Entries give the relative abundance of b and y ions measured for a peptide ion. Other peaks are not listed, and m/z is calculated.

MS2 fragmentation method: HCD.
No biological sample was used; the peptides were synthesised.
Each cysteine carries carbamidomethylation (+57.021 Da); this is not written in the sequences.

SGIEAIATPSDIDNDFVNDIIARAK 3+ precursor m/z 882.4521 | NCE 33
145.0608 (4) <b2>
147.1128 (3) <y1>
218.1499 (2) <y2>
258.1448 (28) <b3>
374.2510 (11) <y3>
387.1874 (18) <b4>
445.2881 (25) <y4>
458.2245 (42) <b5>
558.3722 (21) <y5>
571.3086 (9) <b6>
573.8351 (2) <y10²⁺>
671.4563 (26) <y6>
688.3701 (5) <y12²⁺>
743.3934 (2) <b8>
745.8835 (4) <y13²⁺>
786.4832 (12) <y7>
802.4255 (12) <y14²⁺>
859.9390 (6) <y15²⁺>
900.5261 (38) <y8>
903.4550 (8) <y16²⁺>
951.9814 (100) <y17²⁺>
999.5945 (24) <y9>
1002.5052 (25) <y18²⁺>
1038.0238 (13) <y19²⁺>
1094.5659 (6) <y20²⁺>
1130.0845 (4) <y21²⁺>
1146.6630 (28) <y10>
1194.6057 (2) <y22²⁺>
1261.6899 (14) <y11>
1375.7328 (24) <y12>
1490.7598 (31) <y13>
1603.8439 (10) <y14>
1718.8708 (5) <y15>

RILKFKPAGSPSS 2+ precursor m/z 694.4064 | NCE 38
106.0499 (1) <y1>
193.0819 (13) <y2>
270.1924 (4) <b2>
290.1347 (100) <y3>
377.1667 (11) <y4>
383.2765 (10) <b3>
393.7711 (13) <b6²⁺>
442.2975 (7) <b7²⁺>
477.8160 (8) <b8²⁺>
506.3268 (8) <b9²⁺>
511.3715 (15) <b4>
549.8428 (44) <b10²⁺>
598.3691 (11) <b11²⁺>
602.2780 (23) <y7>
641.8851 (11) <b12²⁺>
658.4399 (16) <b5>
730.3730 (6) <y8>
786.5349 (63) <b6>
883.5876 (5) <b7>
954.6248 (8) <b8>
1011.6462 (16) <b9>
1098.6782 (19) <b10>

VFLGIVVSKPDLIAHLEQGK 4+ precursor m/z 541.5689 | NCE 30
147.1128 (4) <y1>
204.1343 (3) <y2>
247.1441 (41) <b2>
332.1928 (2) <y3>
356.1928 (5) <y6²⁺>
360.2282 (4) <b3>
391.7114 (5) <y7²⁺>
417.2496 (3) <b4>
448.2534 (1) <y8²⁺>
461.2354 (4) <y4>
479.2683 (2) <y13³⁺>
504.7955 (4) <y9²⁺>
512.2911 (7) <y14³⁺>
530.3337 (3) <b5>
545.3139 (24) <y15³⁺>
574.3195 (5) <y5>
583.0086 (12) <y16³⁺>
602.0157 (51) <y17³⁺>
610.8353 (14) <y11²⁺>
629.4021 (1) <b6>
639.7104 (100) <y18³⁺>
674.8828 (9) <y12²⁺>
688.7333 (21) <y19³⁺>
711.3784 (5) <y6>
718.3988 (21) <y13²⁺>
767.9330 (27) <y14²⁺>
782.4155 (7) <y7>
817.4672 (26) <y15²⁺>
874.0093 (2) <y16²⁺>
895.4996 (2) <y8>
902.5200 (15) <y17²⁺>
1220.6633 (4) <y11>

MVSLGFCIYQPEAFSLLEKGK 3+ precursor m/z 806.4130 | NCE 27
147.1128 (16) <y1>
231.1162 (89) <b2>
318.1482 (54) <b3>
332.2292 (6) <y3>
461.2718 (11) <y4>
461.2738 (11) <y8²⁺>
488.2537 (11) <b5>
574.3559 (8) <y5>
609.8401 (44) <y11²⁺>
635.3221 (6) <b6>
673.8694 (10) <y12²⁺>
755.4010 (23) <y13²⁺>
811.9431 (20) <y14²⁺>
891.9584 (41) <y15²⁺>
965.4926 (29) <y16²⁺>
992.5775 (9) <y9>
994.0033 (86) <y17²⁺>
1050.5454 (21) <y18²⁺>
1094.0614 (100) <y19²⁺>
1143.5956 (13) <y20²⁺>
1218.6729 (69) <y11>
1346.7314 (11) <y12>
1509.7948 (10) <y13>